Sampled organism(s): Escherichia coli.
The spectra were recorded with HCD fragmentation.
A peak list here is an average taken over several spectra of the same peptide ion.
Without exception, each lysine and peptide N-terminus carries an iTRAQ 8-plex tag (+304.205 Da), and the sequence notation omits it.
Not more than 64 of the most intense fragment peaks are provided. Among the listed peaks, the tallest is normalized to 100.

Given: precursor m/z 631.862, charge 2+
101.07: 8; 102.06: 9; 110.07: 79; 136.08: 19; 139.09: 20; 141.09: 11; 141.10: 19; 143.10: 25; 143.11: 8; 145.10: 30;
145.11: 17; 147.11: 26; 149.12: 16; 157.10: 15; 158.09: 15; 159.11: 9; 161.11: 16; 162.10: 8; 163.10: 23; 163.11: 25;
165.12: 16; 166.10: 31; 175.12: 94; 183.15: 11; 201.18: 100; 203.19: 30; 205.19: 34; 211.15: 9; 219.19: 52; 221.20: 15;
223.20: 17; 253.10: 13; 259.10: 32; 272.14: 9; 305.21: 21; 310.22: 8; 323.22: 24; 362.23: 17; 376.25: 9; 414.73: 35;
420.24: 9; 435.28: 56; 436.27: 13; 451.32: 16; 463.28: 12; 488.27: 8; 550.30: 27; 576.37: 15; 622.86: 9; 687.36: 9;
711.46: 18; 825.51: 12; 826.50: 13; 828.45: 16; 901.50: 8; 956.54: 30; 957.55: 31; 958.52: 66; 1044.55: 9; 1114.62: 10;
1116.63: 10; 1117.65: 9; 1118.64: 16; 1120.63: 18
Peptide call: GTLHDFLR
How sure: 0.99
Alternatives: none
PTMs: only the fixed ones
Calculated mass: 1261.7086 Da
Intensity explained: 30%
Protein match: Phenylalanine--tRNA ligase alpha subunit (pheS, P08312)
Species: Escherichia coli
Order not fixed by the main ion series: none
Peak annotations:
| m/z | ion |
|---|---|
| 175.12 | y1 |
| 435.28 | y3 |
| 550.30 | y4 |
| 687.36 | y5 |
| 901.50 | y7 |
| 362.23 | b1 |
| 463.28 | b2 |
| 576.37 | b3 |
| 828.45 | b5 |
| 414.73 | b5^2 |
| 488.27 | b6^2 |
| 158.09 | y1-NH3 |
| 622.86 | precursor-H2O^2 |
| 110.07 | Imm-H |
| 305.21 | whole tag |